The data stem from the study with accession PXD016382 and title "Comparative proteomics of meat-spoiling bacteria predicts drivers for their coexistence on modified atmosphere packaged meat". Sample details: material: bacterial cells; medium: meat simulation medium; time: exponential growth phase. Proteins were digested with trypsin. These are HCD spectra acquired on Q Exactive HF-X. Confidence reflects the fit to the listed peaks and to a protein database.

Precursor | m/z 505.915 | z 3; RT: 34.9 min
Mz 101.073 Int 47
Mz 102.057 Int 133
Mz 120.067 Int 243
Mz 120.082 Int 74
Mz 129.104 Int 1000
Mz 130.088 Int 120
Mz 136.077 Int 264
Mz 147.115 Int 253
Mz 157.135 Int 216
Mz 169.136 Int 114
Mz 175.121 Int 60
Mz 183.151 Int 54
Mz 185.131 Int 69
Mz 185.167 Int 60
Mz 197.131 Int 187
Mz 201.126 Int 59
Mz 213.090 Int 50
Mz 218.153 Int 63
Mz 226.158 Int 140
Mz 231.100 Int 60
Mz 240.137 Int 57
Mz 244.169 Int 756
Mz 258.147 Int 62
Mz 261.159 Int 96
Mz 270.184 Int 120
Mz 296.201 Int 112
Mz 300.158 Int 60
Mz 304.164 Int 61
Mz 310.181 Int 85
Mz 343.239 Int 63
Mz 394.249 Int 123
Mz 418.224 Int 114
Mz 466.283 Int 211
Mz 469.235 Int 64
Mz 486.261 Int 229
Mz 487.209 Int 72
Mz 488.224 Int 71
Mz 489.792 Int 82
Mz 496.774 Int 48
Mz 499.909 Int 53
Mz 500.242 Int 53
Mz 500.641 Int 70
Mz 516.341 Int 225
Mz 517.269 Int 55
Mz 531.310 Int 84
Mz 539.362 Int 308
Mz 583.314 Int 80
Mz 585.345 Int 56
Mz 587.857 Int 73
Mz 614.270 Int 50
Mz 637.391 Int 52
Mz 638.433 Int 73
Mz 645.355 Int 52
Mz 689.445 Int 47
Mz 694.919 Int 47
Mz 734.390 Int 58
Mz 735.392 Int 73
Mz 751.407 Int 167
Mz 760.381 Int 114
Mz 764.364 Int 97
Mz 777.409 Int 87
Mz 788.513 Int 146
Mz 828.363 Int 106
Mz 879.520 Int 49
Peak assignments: y1 +T = 120.07; b4 = 418.22; b5 +L = 531.31; b6 +N = 645.36; b7 +D = 760.38; y1-H2O = 102.06; y2-H2O = 231.10; b9-H2O^2 = 517.27; prec-H2O^3 = 499.91; prec-NH3^3 = 500.24; immonium F = 120.08; immonium Y = 136.08
Top candidate: RFGGLNDKYESET, probability 90%
Backbone bonds with an ion: 5 of 12
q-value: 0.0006